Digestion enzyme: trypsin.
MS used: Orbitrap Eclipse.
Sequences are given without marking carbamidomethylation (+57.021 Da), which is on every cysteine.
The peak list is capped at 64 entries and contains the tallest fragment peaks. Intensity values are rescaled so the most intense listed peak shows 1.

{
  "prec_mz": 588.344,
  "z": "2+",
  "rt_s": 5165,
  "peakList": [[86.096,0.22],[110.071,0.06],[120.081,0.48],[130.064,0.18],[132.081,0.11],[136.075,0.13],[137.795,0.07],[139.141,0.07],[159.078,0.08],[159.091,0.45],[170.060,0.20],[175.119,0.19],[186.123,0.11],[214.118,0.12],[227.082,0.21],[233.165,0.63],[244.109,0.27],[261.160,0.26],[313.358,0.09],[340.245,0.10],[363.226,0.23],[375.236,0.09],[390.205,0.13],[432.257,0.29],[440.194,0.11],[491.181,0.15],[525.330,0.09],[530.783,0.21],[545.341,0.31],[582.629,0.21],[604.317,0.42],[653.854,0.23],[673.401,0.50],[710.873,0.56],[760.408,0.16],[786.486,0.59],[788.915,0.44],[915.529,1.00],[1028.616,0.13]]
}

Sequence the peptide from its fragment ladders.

The neutral mass of the precursor (m/z 588.344, 2+) is 1174.673 Da.

Take water plus a proton (19.018) as the start and read the y series from the C-terminus:
y1 175.119: +156.101 = R
y3 375.236: +200.117 = a gap, perhaps L/I + S, or T + V
y4 432.257: +57.021 = G
y5 545.341: +113.084 = L/I
y6 673.401: +128.060 = Q
y7 786.486: +113.085 = L/I
y8 915.529: +129.043 = E
y9 1028.616: +113.087 = L/I
The whole peptide (MH+) lies 147.06 above the last y ion, matching F

b series | from N-terminus | start H+ (1.007):
b2 261.160: +260.153 = a gap, perhaps F + L/I
b3 390.205: +129.045 = E

Combined: FLELQLG{200.117}R. These steps give only the mass of each gap. L = Leu or Ile.

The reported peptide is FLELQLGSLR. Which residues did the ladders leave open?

200.117 = SL (calculated 200.116)
The whole peptide comes to 1174.671 Da, against 1174.673 measured.

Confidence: very high, 99%
Labelled peaks:
175.119: y(1)
375.236: y(3)
432.257: y(4)
545.341: y(5)
673.401: y(6)
786.486: y(7)
915.529: y(8)
1028.616: y(9)
261.160: b(2)
390.205: b(3)
233.165: a(2)
86.096: immonium L/I
120.081: immonium F